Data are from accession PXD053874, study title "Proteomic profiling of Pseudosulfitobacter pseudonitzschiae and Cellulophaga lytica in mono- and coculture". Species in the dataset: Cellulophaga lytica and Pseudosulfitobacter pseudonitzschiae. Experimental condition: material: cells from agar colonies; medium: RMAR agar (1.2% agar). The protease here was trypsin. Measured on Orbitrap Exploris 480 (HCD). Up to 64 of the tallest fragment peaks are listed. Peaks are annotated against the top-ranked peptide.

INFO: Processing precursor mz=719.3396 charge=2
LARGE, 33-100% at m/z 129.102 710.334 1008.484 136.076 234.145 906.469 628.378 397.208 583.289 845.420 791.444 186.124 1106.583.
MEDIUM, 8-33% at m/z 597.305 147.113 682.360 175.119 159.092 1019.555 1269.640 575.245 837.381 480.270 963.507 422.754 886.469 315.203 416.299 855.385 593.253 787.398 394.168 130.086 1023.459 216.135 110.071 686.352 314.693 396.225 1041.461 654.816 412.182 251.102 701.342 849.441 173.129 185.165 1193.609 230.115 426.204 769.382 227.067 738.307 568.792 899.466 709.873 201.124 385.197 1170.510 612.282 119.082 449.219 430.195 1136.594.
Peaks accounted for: 147.11 y1 | 234.15 y2 | 397.21 y3 | 583.29 y4 | 682.36 y5 | 845.42 y6 | 1008.48 y7 | 1136.59 y8 | 568.79 y8++ | 1193.61 y9 | 597.31 y9++ | 654.82 y10++ | 430.20 b4 | 593.25 b5 | 855.39 b7 | 1041.46 b8 | 129.10 y1-H2O | 130.09 y1-NH3 | 216.14 y2-H2O | 227.07 b2-H2O | 412.18 b4-H2O | 575.25 b5-H2O | 738.31 b6-H2O | 837.38 b7-H2O | 1023.46 b8-H2O | 710.33 precursor-H2O++ | 186.12 int GK | 251.10 int YS | 426.20 int YYV | 449.22 int YVW | 612.28 int YYVW | 136.08 imm(Y) | 159.09 imm(W)
Candidate: EDGKYYVWYSK
Probability correct: 99%
Runners-up: none
Theoretical neutral mass: 1436.6612 Da | Matched intensity: 62% | Backbone bonds with an ion: 10 of 10 | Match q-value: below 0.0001 | Organism: Cellulophaga lytica | Precursor neutral mass: 1436.665 Da | Order not shown by the fragments: none
Probably mixed in: TQKDNVTVYSIDYPDLKR (3+), giving 175.12 y1 | 230.12 b2 | 416.30 y3 | 628.38 y5 | 686.35 b6 | 787.40 b7 | 791.44 y6 | 886.47 b8 | 906.47 y7 | 1019.56 y8 | 1106.58 y9